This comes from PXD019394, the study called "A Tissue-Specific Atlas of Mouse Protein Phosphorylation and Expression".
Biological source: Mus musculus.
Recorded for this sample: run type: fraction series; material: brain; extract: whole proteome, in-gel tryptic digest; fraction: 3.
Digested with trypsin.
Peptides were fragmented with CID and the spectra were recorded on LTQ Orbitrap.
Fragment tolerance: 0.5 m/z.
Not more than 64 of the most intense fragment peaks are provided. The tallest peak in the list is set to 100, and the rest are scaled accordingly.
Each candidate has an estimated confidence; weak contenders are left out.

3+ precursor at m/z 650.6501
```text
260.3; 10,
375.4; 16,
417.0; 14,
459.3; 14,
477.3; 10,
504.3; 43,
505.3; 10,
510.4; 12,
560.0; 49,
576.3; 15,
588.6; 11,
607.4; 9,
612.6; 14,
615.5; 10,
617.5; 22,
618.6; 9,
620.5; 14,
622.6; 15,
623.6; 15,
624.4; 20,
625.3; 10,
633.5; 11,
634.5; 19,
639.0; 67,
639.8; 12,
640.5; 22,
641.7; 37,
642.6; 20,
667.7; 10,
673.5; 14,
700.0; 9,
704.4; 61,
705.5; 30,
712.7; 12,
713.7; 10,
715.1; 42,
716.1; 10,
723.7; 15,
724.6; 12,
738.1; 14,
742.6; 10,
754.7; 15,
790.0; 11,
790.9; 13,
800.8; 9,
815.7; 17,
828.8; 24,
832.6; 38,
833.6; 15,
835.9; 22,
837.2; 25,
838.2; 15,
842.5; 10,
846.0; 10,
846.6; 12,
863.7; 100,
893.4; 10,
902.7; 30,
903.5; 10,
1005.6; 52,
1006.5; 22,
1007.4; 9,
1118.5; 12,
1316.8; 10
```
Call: FESIYSDYLQSIEDIK [99%]
Modified residues: none; Formula: C89H132N18O31; Calculated mass: 1948.9306 Da; Precursor mass error: -1.1 ppm; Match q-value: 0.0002; Protein: RB1-inducible coiled-coil protein 1 (Rb1cc1, Q9ESK9); Location: 171-186; Organism: Mus musculus; Neutral mass: 1948.928 Da; Residues the ladder does not order: F1-I4, I15-K16
Assignments: 260.3 = y2 | 375.4 = y3 | 417.0 = y7++ | 459.3 = b4-H2O | 477.3 = b4 | 504.3 = y4 | 505.3 = y4 isotope | 560.0 = b9++ | 612.6 = y10++ | 617.5 = y5 | 618.6 = y5 isotope | 640.5 = b5 | 667.7 = b11++ | 704.4 = y6 | 705.5 = y6 isotope | 715.1 = b12-H2O++ | 832.6 = y7 | 833.6 = y7 isotope | 842.5 = b7 | 846.0 = b14++ | 1005.6 = b8 | 1006.5 = b8 isotope | 1118.5 = b9